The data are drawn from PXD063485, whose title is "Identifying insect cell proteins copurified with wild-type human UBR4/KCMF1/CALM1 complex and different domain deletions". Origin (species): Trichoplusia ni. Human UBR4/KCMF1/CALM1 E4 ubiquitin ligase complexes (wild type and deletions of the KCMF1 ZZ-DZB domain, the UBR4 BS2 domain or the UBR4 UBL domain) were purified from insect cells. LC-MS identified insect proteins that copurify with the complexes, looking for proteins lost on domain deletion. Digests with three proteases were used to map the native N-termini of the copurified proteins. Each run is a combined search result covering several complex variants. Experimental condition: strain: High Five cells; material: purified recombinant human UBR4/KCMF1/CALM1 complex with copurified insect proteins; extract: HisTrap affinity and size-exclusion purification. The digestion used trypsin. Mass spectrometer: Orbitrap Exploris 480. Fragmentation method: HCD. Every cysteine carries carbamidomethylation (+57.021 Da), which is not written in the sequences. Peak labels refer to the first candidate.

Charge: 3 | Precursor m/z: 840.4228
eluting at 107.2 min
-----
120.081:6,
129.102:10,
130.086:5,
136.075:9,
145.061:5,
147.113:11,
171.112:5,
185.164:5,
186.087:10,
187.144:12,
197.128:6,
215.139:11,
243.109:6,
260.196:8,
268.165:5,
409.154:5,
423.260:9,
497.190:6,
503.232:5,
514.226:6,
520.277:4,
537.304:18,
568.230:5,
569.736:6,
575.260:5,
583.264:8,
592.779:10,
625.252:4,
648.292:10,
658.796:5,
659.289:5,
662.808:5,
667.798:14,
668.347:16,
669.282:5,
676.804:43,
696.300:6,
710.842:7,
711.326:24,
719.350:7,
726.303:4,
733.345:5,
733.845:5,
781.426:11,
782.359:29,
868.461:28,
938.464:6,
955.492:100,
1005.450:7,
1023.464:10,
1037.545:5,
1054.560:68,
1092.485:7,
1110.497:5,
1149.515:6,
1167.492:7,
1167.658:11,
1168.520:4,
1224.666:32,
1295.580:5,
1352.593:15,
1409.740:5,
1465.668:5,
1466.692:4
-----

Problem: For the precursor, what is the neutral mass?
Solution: 2518.247 Da, found by subtracting 1.00728 from the m/z and multiplying the difference by 3.

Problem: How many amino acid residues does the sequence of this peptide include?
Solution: Number of residues: 24.

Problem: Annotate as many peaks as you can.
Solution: 147.113 = y1 +K, 260.196 = y2 +L, 423.260 = y3 +Y, 537.304 = y4 +N, 668.347 = y5 +M, 781.426 = y6 +L, 868.461 = y7 +S, 955.492 = y8 +S, 1054.560 = y9 +V, 1224.666 = y11 +GL, 1409.740 = y13 +GQ, 215.139 = b2 +LT, 583.264 = b5 +ACH, 711.326 = b6 +Q, 782.359 = b7 +A, 1023.464 = b10 +GPS, 1110.497 = b11 +S, 1295.580 = b13 +GQ, 648.292 = b13++, 1352.593 = b14 +G, 676.804 = b14++, 733.345 = b15++ +L, 129.102 = y1-H2O, 130.086 = y1-NH3, 520.277 = y4-NH3, 938.464 = y8-NH3, 197.128 = b2-H2O, 268.165 = b3-H2O, 1005.450 = b10-H2O, 503.232 = b10-H2O++, 1092.485 = b11-H2O, 1149.515 = b12-H2O, 575.260 = b12-H2O++, 667.798 = b14-H2O++, 187.144 = a2, 145.061 = int(SG), 171.112 = int(GL), 186.087 = int(GQ), 243.109 = int(GQG), 409.154 = int(MNY), 497.190 = int(ACHQ), 514.226 = int(PSSGQG), 136.075 = imm Y, 733.845 = b15++ iso1

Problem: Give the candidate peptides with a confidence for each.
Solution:
- LTACHQAGPSSGQGLVSSLMNYLK (fairly confident)

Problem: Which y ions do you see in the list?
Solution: y1, y2, y3, y4, y5, y6, y7, y8, y9, y11 and y13.

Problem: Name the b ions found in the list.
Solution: b2, b5, b6, b7, b10, b11, b13, b14 and b15.